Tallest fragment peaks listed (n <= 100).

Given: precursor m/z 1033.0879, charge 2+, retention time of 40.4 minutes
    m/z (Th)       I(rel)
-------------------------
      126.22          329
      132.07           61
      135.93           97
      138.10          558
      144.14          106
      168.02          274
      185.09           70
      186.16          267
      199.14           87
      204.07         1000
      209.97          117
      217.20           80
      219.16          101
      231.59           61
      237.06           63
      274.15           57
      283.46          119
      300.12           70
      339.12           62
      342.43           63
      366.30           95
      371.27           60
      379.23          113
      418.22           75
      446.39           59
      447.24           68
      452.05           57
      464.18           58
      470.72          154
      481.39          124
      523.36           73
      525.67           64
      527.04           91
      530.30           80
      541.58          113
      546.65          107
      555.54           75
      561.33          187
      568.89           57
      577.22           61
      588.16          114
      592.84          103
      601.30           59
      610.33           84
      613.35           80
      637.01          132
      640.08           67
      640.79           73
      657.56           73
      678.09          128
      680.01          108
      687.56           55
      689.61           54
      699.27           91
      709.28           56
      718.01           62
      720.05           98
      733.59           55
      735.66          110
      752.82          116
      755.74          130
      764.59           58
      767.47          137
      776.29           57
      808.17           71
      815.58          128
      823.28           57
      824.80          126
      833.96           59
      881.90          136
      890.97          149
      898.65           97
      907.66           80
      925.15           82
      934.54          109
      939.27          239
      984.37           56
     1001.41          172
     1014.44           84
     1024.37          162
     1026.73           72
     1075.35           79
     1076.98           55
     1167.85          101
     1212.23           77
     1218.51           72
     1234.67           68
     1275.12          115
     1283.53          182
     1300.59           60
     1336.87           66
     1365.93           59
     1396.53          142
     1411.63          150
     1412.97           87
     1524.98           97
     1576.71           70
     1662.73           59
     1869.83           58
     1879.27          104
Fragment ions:
| m/z | ion |
|---|---|
| 204.07 | y2 |
| 186.16 | y2-H2O |
| 939.27 | y8 |
| 561.33 | y5 |
| 1024.37 | precursor-H2O 2+ |
| 1411.63 | y13 |
| 678.09 | y12 2+ |
| 1524.98 | y14 |
| 199.14 | b2 |
| 925.15 | y18-H2O 2+ |
| 523.36 | b6-H2O |
| 1026.73 | y9 |
| 371.27 | a4 |
| 833.96 | y16 2+ |
| 446.39 | y4 |
| 452.05 | b5-H2O |
Interpretation: VVTVAALGTNISIHKDEIGK
How sure: 99%
PTMs: none
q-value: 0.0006
From protein: IgGFc-binding protein (FCGBP, Q9Y6R7)
Organism: Homo sapiens

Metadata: The sample derives from Homo sapiens. Conditions of this sample: material: cerebrospinal fluid; time: first demyelinating attack. Digested with trypsin. Measurements were performed with Orbitrap Fusion as the instrument. Low-resolution MS/MS; allow 0.5 m/z on fragment masses.